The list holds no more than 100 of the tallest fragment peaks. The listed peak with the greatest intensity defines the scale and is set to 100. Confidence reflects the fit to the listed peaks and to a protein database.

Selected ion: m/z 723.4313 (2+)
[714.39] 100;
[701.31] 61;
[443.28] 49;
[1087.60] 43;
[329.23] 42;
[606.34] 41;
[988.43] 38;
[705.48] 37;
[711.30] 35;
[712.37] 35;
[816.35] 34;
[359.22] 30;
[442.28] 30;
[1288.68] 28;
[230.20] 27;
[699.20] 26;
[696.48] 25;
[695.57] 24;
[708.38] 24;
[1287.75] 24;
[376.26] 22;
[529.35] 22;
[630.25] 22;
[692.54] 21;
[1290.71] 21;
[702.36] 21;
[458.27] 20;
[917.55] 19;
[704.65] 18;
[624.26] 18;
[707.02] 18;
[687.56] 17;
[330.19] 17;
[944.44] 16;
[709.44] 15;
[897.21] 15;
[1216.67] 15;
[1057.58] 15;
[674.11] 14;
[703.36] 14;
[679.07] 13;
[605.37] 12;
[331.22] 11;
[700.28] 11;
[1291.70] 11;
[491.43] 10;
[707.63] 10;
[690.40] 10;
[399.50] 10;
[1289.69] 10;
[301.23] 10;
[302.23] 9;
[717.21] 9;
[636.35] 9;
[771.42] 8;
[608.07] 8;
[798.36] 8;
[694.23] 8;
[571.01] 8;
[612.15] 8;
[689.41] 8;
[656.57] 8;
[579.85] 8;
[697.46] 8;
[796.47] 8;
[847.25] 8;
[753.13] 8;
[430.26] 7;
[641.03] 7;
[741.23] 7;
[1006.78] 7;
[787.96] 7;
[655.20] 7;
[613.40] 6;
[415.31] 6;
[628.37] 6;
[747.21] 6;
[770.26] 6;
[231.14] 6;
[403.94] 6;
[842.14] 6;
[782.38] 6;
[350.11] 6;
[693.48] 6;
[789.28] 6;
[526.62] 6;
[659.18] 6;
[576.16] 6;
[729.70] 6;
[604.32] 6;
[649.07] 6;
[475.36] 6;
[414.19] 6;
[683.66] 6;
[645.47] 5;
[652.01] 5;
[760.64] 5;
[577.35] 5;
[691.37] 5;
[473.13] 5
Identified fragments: 714.39 = p-18^2+, 1087.60 = y10, 988.43 = y9, 816.35 = y7, 359.22 = b1, 699.20 = b5-18, 529.35 = b3, 630.25 = b4 or y5, 458.27 = b2, 917.55 = y8, 944.44 = b7, 1057.58 = b8, 700.28 = b5-18 M+1, 717.21 = b5, 798.36 = b6-18 or y7-18, 430.26 = a2
Candidate: (+229.16)-EVATSVQLTLR
Confidence in the match: 99%
Modified residues: a TMT 6/10/11-plex tag on the N-terminus
Molecular formula: C60[13C]4H113N16[15N]O20
Monoisotopic mass: 1444.8452 Da
Share of listed intensity explained: 27%
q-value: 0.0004
Neutral mass: 1444.848 Da
Order taken from the database: V6-Q7, T9-R11

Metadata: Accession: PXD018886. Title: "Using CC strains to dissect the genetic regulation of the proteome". Species sampled: Mus musculus. The digest was prepared with trypsin. Acquired on Orbitrap Fusion Lumos with CID. Fragment m/z values are accurate only to about 0.5.